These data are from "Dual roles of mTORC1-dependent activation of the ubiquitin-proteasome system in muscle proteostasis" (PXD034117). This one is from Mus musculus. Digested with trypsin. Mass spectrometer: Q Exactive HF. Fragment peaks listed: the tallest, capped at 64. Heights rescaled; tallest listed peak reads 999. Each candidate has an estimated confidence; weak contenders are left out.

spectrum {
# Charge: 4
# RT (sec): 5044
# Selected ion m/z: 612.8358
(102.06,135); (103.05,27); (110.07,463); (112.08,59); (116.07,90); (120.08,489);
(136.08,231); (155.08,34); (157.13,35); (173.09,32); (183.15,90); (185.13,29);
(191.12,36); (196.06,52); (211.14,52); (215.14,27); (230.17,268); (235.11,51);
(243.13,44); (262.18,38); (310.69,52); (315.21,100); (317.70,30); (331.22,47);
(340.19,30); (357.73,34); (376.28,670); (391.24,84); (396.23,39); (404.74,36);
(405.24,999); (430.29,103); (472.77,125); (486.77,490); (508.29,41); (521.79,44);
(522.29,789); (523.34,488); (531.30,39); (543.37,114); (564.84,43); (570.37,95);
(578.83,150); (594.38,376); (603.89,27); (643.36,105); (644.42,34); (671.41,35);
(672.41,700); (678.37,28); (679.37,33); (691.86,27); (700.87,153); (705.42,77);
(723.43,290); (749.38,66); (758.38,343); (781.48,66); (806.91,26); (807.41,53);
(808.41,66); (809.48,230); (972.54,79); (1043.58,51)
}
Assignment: (tmt)-TVLEHYALEDDPLEAFK(tmt)
Match probability: 99%
Calculated monoisotopic mass: 2447.2990 Da
Error: +6.2 ppm
Explained intensity: 87%
Backbone bonds with an ion: 16 of 16
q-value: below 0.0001
From protein: Mitochondrial import inner membrane translocase subunit TIM50 (Timm50, Q9D880)
Precursor neutral mass: 2447.314 Da
Annotation:
immonium E	102.06
immonium H	110.07
immonium F	120.08
immonium Y	136.08
int. AL-CO	157.13
int. PL-CO	183.15
int. AL	185.13
int. PL	211.14
int. LE-CO	215.14
cleaved tag	230.17
int. YA	235.11
int. LE	243.13
y2++	262.18
b1+	331.22
int. PLE	340.19
y1+	376.28
b5-H2O++	396.23
b5++	405.24
b2+	430.29
b6++	486.77
b7++	522.29
y2+	523.34
b3+	543.37
b8++	578.83
y3+	594.38
b9++	643.36
a4+	644.42
b4+	672.41
b10-H2O++	691.86
b10++	700.87
y4-H2O+	705.42
y4+	723.43
b11-H2O++	749.38
b11++	758.38
a5+	781.48
b12++	806.91
b5+	809.48
b6+	972.54
b7+	1043.58